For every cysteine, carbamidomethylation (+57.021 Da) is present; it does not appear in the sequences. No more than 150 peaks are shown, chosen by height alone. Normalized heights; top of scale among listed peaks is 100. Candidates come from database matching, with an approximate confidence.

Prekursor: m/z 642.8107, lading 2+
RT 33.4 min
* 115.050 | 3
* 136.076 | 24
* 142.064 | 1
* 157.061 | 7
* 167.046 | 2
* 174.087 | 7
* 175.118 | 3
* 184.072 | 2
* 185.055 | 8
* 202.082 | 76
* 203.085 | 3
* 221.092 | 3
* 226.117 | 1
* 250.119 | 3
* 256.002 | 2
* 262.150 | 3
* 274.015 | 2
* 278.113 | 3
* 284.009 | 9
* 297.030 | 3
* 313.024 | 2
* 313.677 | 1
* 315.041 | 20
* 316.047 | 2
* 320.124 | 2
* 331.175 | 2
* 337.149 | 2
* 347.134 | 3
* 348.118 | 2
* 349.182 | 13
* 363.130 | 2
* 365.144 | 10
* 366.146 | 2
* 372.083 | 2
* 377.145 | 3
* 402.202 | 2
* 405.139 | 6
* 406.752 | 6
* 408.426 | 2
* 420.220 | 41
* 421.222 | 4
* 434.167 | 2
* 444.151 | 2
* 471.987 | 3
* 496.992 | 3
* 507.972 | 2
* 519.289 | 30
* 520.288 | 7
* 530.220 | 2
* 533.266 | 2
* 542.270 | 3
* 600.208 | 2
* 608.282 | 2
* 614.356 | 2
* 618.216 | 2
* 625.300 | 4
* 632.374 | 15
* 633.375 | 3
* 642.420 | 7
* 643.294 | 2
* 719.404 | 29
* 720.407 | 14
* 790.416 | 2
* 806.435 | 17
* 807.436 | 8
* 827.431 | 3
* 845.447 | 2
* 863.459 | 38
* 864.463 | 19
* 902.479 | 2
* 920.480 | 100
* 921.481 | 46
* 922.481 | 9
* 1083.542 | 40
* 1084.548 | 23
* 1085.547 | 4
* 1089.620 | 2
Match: SNYGGSSLVASSR
How sure: confident
Alternative assignments: none close
Modified residues: none
Elemental formula: C52H85N17O21
Calculated monoisotopic mass: 1283.6106 Da
Matched intensity: 85%
Cleavages seen: 11 of 12
Precursor neutral mass: 1283.607 Da
Residues the ladder does not order: S1-N2
Ion assignments: 115.050 is int(GG), 136.076 is imm(Y), 174.087 is a2, 175.118 is y1, 184.072 is b2-H2O, 185.055 is b2-NH3, 202.082 is b2, 203.085 is b2+i, 221.092 is int(YG), 250.119 is int(NY-CO), 262.150 is y2, 278.113 is int(NY), 331.175 is y3-H2O, 337.149 is a3, 347.134 is b3-H2O, 348.118 is b3-NH3, 349.182 is y3, 365.144 is b3, 366.146 is b3+i, 405.139 is b4-NH3, 420.220 is y4, 421.222 is y4+i, 519.289 is y5, 520.288 is y5+i, 533.266 is y11-H2O^2, 542.270 is y11^2, 614.356 is y6-H2O, 632.374 is y6, 633.375 is y6+i, 719.404 is y7, 720.407 is y7+i, 806.435 is y8, 807.436 is y8+i, 845.447 is y9-H2O, 863.459 is y9, 864.463 is y9+i, 920.480 is y10, 921.481 is y10+i, 922.481 is y10+2i, 1083.542 is y11, 1084.548 is y11+i, 1085.547 is y11+2i

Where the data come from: Sample organism: Homo sapiens. Frag. method: HCD.